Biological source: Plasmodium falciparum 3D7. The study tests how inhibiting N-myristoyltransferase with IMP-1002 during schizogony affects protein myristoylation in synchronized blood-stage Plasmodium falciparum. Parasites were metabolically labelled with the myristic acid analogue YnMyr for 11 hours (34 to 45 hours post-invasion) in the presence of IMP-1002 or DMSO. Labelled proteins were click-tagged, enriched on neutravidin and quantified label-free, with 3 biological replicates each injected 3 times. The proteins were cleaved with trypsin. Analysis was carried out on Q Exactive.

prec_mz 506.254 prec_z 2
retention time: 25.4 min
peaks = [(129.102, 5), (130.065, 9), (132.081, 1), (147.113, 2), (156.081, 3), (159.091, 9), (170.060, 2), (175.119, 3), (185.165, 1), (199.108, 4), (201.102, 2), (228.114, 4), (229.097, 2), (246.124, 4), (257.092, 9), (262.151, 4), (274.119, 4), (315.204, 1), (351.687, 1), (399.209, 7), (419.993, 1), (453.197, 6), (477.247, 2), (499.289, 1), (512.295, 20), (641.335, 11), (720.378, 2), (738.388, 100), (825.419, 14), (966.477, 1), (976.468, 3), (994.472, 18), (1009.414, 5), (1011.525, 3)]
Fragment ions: 159.091 (Imm-W); 175.119 (y1); 246.124 (a2); 262.151 (y2); 274.119 (b2); 399.209 (y3); 477.247 (int PELH); 512.295 (y4); 641.335 (y5); 720.378 (y6-H2O); 738.388 (y6); 825.419 (y7)
ID: WSPELHSR (99%)
PTMs: none; Theoretical neutral mass: 1010.4934 Da; Matched intensity: 67%; Bonds covered: 7 of 7; From protein: Glideosome associated protein with multiple membrane spans 2 (PF3D7_0423500, Q8IFN1); Protein positions: 266-273; Measured neutral mass: 1010.493 Da